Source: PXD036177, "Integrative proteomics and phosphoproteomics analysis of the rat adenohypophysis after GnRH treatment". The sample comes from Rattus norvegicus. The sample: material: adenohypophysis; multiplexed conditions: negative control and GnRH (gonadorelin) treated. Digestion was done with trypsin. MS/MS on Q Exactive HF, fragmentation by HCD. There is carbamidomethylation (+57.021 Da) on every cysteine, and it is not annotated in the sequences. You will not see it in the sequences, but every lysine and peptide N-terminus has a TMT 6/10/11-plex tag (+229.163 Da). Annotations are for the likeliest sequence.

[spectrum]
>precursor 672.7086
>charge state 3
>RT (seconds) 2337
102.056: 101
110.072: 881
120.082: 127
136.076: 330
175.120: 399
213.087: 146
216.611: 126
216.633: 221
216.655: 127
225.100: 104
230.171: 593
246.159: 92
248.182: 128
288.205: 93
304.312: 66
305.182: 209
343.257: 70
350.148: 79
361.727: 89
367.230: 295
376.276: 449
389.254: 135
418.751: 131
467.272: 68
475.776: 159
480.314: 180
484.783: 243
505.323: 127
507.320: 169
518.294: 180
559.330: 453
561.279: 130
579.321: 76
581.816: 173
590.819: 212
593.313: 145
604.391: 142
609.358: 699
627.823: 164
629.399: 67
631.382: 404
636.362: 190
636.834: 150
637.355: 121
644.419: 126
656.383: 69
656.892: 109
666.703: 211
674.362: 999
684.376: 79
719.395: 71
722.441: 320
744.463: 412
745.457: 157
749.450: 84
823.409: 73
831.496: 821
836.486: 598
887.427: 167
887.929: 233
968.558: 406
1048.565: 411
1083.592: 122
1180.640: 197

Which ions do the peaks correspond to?
175.120 -> y1 +R | 288.205 -> y2 +L | 389.254 -> y3 +T | 518.294 -> y4 +E | 631.382 -> y5 +I | 744.463 -> y6 +I | 831.496 -> y7 +S | 968.558 -> y8 +H | 484.783 -> y8^2 | 1083.592 -> y9 +D | 1180.640 -> y10 +P | 590.819 -> y10^2 | 367.230 -> b1 +H | 480.314 -> b2 +L | 609.358 -> b3 +E | 305.182 -> b3^2 | 722.441 -> b4 +I | 361.727 -> b4^2 | 836.486 -> b5 +N | 418.751 -> b5^2 | 467.272 -> b6^2 +P | 1048.565 -> b7 +D | 593.313 -> b8^2 +H | 636.834 -> b9^2 +S | 475.776 -> y8-18^2 | 581.816 -> y10-18^2 | 627.823 -> b9-18^2 | 684.376 -> b10-18^2 | 666.703 -> p-18^3 | 213.087 -> int(PD) | 225.100 -> int(HS) | 350.148 -> int(PDH) | 102.056 -> immonium E | 110.072 -> immonium H | 230.171 -> cleaved tag

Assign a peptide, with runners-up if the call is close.
HLEINPDHSIIETLR (high, 99%)

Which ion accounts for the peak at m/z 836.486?
m/z 836.486 = b5; the first 5 residues (HLEIN), charge 1+.

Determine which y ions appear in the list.
y1, y2, y3, y4, y5, y6, y7, y8, y9 and y10.

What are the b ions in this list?
b1, b2, b3, b4, b5, b6, b7, b8 and b9.